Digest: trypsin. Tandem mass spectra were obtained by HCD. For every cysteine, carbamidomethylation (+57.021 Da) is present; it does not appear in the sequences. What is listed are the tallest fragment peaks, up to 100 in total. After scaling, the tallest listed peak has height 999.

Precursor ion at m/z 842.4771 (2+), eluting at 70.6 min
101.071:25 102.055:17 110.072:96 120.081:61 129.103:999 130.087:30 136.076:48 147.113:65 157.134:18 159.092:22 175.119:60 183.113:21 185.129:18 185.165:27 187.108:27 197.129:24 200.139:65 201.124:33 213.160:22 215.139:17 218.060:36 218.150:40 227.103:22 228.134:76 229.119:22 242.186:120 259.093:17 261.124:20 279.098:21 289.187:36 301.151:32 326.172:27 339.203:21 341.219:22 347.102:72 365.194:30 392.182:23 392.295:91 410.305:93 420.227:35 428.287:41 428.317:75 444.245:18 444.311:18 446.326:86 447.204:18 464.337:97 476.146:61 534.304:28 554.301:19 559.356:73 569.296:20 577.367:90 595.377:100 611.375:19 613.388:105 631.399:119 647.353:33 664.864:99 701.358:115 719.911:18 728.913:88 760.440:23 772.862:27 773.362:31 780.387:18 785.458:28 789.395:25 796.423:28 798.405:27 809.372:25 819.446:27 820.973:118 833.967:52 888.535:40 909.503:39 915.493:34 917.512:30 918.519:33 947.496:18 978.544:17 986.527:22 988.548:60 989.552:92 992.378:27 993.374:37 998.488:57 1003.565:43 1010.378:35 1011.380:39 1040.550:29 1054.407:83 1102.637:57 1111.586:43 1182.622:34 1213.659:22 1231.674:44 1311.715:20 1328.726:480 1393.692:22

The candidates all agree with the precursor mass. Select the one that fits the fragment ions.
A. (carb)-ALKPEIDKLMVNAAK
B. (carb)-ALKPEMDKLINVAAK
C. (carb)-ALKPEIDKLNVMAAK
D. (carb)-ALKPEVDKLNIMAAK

D, namely (carb)-ALKPEVDKLNIMAAK. Matched ions (b and y): 11 for A, 10 for B, 12 for C and 16 for D.

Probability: 0.99
Fragment matches:
| m/z | ion |
|---|---|
| 129.10 | y1-18 |
| 1328.73 | y12 |
| 664.86 | y12^2 |
| 728.91 | y13^2 |
| 228.13 | b2 |
| 147.11 | y1 |
| 200.14 | a2 |
| 1102.64 | y10 |
| 833.97 | parent-17^2 |
| 1231.67 | y11 |
| 1003.57 | y9 |
| 218.15 | y2 |
| 888.54 | y8 |
| 289.19 | y3 |
| 420.23 | y4 |
| 201.12 | y2-17 |
| 647.35 | y6 |
| 130.09 | y1-17 |
| 796.42 | b7 |
| 785.46 | y14^2 |
| 326.17 | int. PEV |
| 760.44 | y7 |
| 341.22 | int. LNI |
| 986.53 | y9-17 |
| 1213.66 | y11-18 |
| 339.20 | b3-17 |
| 569.30 | int. PEVDK |
| 719.91 | y13-18^2 |
| 102.06 | E immonium |